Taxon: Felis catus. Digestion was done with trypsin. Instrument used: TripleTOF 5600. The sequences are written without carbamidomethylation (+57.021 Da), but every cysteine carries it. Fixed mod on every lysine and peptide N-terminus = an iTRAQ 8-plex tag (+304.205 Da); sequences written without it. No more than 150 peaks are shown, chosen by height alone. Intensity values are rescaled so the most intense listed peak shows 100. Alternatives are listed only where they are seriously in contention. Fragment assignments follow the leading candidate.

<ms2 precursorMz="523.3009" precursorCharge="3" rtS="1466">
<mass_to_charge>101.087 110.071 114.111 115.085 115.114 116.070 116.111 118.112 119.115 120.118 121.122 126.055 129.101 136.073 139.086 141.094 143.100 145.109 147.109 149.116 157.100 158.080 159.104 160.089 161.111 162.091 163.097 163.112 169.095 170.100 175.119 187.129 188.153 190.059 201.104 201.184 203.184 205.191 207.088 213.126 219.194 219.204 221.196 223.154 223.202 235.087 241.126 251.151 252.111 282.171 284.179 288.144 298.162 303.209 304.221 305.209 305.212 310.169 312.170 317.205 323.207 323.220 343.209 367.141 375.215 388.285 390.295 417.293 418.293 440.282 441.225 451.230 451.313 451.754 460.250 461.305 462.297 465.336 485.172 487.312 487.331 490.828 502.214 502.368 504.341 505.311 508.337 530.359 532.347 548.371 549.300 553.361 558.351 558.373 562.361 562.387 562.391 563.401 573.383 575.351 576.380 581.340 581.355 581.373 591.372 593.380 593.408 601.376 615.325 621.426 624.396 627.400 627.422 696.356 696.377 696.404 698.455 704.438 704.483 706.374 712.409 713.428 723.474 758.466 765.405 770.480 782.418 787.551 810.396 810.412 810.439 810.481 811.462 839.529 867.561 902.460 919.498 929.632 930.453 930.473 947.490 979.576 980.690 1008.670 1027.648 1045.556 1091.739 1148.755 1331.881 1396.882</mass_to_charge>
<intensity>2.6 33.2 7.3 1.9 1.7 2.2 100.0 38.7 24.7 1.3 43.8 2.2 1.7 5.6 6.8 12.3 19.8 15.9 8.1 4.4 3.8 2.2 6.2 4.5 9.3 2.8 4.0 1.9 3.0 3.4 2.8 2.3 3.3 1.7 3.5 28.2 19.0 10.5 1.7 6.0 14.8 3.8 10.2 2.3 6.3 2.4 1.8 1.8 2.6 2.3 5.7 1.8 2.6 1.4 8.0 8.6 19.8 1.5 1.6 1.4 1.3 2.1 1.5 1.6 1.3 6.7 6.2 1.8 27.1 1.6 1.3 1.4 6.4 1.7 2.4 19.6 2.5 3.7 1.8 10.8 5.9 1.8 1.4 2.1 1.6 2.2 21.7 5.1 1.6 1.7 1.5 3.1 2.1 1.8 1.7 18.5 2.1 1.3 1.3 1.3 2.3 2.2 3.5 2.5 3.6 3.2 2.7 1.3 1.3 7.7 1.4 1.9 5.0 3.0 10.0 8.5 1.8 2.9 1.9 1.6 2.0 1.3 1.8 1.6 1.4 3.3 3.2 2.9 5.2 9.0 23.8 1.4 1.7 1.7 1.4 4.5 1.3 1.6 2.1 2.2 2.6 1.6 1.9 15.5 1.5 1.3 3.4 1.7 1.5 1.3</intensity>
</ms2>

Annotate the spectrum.
y1 +K (451.31), y2 +G (508.34), y3 +L (621.43), y4 +H (758.47), b1 +L (418.29), b2 +Y (581.36), b3 +D (696.38), b4 +N (810.44), b5 +H (947.49), b5-NH3 (930.45), a1 (390.30), a2 (553.36), imm(H) (110.07), imm(Y) (136.07), cleaved tag (305.21), reporter ion (114.11), reporter ion (115.11), reporter ion (116.11), reporter ion (118.11), reporter ion (119.12), reporter ion (120.12), reporter ion (121.12)

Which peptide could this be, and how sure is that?
LYDNHLGK, confident, 99%

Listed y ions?
y1, y2, y3 and y4.

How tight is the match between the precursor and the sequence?
theoretical_mz=523.3066; error=-10.9 ppm.

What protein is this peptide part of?
Myosin heavy chain 16 (MYH16, A0ABI7WBW7), residues 551 to 558 (shared; other genes: 3).

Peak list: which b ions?
b1, b2, b3, b4 and b5.